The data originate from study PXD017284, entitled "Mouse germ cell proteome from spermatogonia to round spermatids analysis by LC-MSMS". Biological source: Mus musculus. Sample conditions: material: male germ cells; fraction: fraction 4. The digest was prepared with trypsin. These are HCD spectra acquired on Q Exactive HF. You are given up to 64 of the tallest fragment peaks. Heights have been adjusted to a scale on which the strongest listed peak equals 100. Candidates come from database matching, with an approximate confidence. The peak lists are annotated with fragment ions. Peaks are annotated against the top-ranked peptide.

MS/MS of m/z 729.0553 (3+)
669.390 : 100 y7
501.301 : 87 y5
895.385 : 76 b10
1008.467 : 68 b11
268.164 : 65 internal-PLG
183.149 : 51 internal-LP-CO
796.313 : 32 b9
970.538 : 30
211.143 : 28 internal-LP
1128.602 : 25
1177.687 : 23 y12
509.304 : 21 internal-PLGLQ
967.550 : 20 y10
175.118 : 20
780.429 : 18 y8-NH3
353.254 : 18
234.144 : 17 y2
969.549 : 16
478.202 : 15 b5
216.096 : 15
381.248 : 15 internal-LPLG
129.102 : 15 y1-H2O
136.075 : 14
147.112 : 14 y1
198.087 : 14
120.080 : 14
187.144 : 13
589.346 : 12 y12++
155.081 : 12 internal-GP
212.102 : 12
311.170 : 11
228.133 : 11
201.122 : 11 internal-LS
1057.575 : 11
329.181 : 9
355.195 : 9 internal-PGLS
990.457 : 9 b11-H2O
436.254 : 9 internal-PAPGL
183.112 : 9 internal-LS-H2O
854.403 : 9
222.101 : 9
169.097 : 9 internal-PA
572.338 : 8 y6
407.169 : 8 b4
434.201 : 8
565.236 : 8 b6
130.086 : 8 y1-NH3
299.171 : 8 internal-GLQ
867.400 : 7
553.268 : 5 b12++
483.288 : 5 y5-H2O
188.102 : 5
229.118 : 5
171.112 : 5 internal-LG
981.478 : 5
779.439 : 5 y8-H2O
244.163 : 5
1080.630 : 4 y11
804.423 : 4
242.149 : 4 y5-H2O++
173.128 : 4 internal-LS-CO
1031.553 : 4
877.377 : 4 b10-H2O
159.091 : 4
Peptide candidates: {"N(+0.98)GPHASSSGVLPLGLQPAPGLSK": "98%"}
Modifications: deamidation on N1; Molecular formula: C96H157N27O31; Precursor error: -4.5 ppm; Source protein: Centrosomal protein of 85 kDa (Cep85, Q8BMK0); Protein's organism: Mus musculus; Precursor neutral mass: 2184.144 Da; Order not fixed by the main ion series: N1-H4, S7-G9, G14-Q16, P19-L21